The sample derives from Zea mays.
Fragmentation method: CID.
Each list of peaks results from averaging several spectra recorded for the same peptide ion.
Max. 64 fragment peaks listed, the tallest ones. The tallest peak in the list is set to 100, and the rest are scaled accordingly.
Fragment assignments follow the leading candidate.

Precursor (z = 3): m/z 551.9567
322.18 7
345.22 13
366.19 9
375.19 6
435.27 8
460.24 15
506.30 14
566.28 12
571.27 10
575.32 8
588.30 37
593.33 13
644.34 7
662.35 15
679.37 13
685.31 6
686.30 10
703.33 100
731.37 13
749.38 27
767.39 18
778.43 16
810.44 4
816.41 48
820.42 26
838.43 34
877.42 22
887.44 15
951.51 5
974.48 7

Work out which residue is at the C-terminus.
R, arginine.

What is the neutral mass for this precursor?
1652.848 Da, obtained as 3 × (m/z − 1.00728).

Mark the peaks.
- y3, 345.22
- y4, 460.24
- y5, 588.30
- y6, 703.33
- y7, 816.41
- y8, 887.44
- y9, 974.48
- b3, 322.18
- b4, 435.27
- b5, 506.30
- b6, 593.33
- b8, 767.39
- b9, 838.43
- b10, 951.51
- y5-NH3, 571.27
- y6-H2O, 685.31
- y6-NH3, 686.30
- b6-H2O, 575.32
- b7-H2O, 662.35
- b8-H2O, 749.38
- b8-H2O(2+), 375.19
- b9-H2O, 820.42
- a9, 810.44

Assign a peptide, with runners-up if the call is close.
LHALASSSALDQDGIR, probability 98%

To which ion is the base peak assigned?
m/z: 703.33 | Ion: y6 | Description: the last 6 residues (DQDGIR), charge 1+